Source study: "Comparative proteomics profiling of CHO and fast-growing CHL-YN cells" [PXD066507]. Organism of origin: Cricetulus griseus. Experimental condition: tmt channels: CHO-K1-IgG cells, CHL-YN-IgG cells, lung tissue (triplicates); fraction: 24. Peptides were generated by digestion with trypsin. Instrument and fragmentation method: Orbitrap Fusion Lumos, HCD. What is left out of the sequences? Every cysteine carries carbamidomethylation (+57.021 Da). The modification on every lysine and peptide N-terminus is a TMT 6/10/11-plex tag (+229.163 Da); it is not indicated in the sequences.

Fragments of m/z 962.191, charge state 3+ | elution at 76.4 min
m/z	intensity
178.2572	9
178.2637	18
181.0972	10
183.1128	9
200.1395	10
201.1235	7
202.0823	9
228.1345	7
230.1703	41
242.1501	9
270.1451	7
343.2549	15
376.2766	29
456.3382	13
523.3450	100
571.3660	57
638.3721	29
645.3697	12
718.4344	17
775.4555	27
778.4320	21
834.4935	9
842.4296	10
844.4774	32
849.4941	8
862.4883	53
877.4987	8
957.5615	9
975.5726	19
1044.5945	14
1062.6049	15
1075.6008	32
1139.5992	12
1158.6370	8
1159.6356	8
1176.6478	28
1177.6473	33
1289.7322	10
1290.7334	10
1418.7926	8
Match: LLDFGSLSNLQVTQPTVGM[Oxidation]N[Deamidated]FK
Estimated probability: 99%
Chemical formula: C124[13C]8H212N28[15N]2O39S; Share of listed intensity explained: 91%; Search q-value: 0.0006; Neutral mass: 2883.551 Da
Ions assigned: {"y_1": 376.2766, "y_2": 523.3450, "y_3": 638.3721, "y_5": 842.4296, "y_8": 1139.5992, "b_1": 343.2549, "b_2": 456.3382, "b_3": 571.3660, "b_4": 718.4344, "b_5": 775.4555, "b_6": 862.4883, "b_7": 975.5726, "b_8": 1062.6049, "b_9": 1176.6478, "b_10": 1289.7322, "y_5-CH4SO": 778.4320, "y_6-CH4SO": 877.4987, "y_8-CH4SO": 1075.6008, "b_6-H2O": 844.4774, "b_7-H2O": 957.5615, "b_8-H2O": 1044.5945, "b_9-H2O": 1158.6370, "a_6": 834.4935, "int SL-H2O": 183.1128, "int NL-CO": 200.1395, "int SL": 201.1235, "int SN": 202.0823, "int NL": 228.1345, "int LQ": 242.1501, "intact tag": 230.1703, "b_9-H2O 13C": 1159.6356, "b_9 13C": 1177.6473, "b_10 13C": 1290.7334}